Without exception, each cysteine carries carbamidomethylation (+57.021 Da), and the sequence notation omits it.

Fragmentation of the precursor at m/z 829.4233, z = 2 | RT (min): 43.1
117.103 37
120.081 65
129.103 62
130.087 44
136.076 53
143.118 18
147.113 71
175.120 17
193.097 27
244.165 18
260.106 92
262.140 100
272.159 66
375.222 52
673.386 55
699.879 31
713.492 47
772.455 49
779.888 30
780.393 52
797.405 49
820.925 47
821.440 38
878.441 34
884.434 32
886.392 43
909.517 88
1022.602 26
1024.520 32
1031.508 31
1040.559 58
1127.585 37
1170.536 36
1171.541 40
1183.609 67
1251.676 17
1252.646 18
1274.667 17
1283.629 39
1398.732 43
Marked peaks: none
Putative IDs: no peptide assigned
Precursor neutral mass: 1656.832 Da

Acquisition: Cleavage enzyme: trypsin. The spectra come from Q Exactive HF, and fragmentation was by HCD.